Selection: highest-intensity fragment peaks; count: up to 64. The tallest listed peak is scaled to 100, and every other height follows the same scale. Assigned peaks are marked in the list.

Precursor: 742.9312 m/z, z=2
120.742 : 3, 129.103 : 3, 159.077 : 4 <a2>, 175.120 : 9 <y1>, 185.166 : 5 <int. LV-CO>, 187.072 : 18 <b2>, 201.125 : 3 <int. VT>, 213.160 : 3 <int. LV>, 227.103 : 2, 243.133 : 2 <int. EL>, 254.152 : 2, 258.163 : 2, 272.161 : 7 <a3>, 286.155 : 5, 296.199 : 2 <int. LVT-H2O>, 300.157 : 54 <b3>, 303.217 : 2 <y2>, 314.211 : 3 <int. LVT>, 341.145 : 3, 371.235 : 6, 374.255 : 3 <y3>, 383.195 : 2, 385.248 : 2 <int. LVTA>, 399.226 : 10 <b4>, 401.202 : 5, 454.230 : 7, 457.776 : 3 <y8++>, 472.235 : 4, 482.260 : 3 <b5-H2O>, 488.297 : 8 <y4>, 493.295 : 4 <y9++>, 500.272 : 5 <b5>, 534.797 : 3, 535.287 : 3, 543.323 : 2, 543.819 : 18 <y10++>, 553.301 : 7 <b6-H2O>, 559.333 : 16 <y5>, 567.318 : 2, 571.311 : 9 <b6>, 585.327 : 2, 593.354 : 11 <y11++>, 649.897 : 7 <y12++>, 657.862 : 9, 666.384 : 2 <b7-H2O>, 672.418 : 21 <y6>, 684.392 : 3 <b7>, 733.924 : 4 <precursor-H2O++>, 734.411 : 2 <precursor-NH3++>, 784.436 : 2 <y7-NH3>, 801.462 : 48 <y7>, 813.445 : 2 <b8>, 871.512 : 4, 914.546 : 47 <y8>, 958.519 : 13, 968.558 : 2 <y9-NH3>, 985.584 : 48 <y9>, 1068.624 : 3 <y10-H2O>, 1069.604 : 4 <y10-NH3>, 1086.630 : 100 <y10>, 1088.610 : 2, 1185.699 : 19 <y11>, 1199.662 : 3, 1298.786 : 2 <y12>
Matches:
#1 GELVTAIELANAKR [secure]
Modified residues: none
Monoisotopic mass: 1483.8358 Da
Precursor mass error: +8.1 ppm
Share of listed intensity explained: 86%
Bonds covered: 12 of 13
Source protein: ATP synthase subunit delta (atpH, Q72E01)
Observed mass: 1483.848 Da
Order not fixed by the main ion series: G1-E2

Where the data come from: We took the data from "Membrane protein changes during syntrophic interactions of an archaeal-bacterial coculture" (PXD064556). Organisms in this study: Nitratidesulfovibrio vulgaris str. Hildenborough and Methanococcus maripaludis S2. Recorded for this sample: material: whole cells; medium: CCMA medium, anaerobic, 37 °C; time: stationary phase. For digestion, trypsin was used. Spectra were acquired by HCD fragmentation; the instrument was Orbitrap Exploris 480.